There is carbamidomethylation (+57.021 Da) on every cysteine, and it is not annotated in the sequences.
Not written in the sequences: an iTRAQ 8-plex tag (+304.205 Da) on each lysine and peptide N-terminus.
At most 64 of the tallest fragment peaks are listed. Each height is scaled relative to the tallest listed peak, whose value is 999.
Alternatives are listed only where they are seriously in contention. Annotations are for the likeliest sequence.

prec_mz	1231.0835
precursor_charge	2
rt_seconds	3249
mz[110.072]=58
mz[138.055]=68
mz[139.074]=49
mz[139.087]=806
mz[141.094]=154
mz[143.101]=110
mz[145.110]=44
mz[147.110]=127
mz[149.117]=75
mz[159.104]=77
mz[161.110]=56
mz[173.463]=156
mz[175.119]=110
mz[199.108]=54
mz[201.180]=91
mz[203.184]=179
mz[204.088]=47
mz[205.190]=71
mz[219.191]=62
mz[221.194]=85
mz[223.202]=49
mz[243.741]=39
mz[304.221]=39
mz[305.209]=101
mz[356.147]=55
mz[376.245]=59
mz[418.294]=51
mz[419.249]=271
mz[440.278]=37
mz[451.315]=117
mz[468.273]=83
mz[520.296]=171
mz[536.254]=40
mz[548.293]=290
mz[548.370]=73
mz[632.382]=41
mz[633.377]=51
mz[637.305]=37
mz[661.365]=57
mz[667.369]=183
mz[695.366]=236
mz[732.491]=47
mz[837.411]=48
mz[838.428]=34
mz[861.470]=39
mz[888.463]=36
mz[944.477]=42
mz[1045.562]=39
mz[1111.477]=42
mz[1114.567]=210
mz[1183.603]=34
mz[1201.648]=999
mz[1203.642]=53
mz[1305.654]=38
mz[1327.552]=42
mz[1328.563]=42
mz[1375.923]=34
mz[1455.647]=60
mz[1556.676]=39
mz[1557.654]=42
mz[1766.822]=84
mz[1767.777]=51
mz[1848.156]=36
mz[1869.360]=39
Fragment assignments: 175.12: y1; 536.25: y4; 637.31: y5; 837.41: y7; 1111.48: y9; 1327.55: y11; 1455.65: y12; 1556.68: y13; 1766.82: y15; 419.25: b1; 548.29: b2; 695.37: b3; 888.46: b5-17; 1203.64: b8-18; 520.30: a2; 667.37: a3; 1328.56: y11 13C
Proposed peptide: NEFPLTQSENCSITMTER
ID confidence: high
Other candidates: n/a
PTMs: only the fixed ones | Calculated monoisotopic mass: 2460.1568 Da | Precursor error: -1.8 ppm | Explained intensity: 27% | Observed mass: 2460.152 Da | Stretches of unproven order: P4-L5, S8-E9, N10-C11, S12-I13, M15-E17

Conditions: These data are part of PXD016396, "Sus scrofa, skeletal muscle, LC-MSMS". The sample is from Sus scrofa domesticus. The protease here was trypsin. Mass spectrometer Orbitrap Fusion, fragmentation HCD.